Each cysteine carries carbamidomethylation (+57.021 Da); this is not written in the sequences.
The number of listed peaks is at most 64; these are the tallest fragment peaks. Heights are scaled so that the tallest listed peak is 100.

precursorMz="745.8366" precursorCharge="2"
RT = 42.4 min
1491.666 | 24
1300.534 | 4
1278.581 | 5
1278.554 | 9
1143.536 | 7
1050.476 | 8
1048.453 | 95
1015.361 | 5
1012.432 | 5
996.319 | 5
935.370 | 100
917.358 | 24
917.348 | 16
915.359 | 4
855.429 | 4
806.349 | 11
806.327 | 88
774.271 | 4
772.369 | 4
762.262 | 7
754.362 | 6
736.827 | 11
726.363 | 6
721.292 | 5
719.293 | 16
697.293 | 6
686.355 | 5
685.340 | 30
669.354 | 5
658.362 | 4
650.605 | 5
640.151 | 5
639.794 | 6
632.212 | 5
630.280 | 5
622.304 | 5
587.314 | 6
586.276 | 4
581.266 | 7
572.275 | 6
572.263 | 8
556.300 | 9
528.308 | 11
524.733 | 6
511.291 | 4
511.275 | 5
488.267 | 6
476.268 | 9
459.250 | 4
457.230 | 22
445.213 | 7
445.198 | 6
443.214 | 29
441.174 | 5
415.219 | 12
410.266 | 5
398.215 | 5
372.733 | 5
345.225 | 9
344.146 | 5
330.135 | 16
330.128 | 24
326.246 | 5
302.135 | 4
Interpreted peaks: 345.225 is y3, 476.268 is y4, 719.293 is y5, 806.327 is y6, 935.370 is y7, 1048.453 is y8, 524.733 is y8^2, 581.266 is y9^2, 330.128 is b3, 443.214 is b4, 556.300 is b5, 685.340 is b6, 772.369 is b7, 917.358 is y7-H2O, 1143.536 is y9-H2O, 572.263 is y9-H2O^2, 630.280 is y10-NH3^2, 754.362 is b7-H2O, 302.135 is a3, 415.219 is a4, 736.827 is precursor-H2O^2, 344.146 is internal DDL, 457.230 is internal DDLL
Best candidate: VDDLLESY(+79.97)MGIR
Estimated confidence: very strong, 99%
Modifications: phosphorylation on Y8
Molecular formula: C61H100N15O24PS
Calculated mass: 1489.6524 Da
Precursor error: +4.2 ppm
Share of listed intensity explained: 67%
Bond coverage: 7 of 11
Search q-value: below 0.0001
Order taken from the database: V1-D3, G10-R12

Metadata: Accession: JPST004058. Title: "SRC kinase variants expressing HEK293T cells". Species of origin: Homo sapiens. Recorded for this sample: strain: HEK293T; material: cell lysate; extract: TiO2 phosphopeptide enrichment. The protein sample was treated with trypsin for digestion.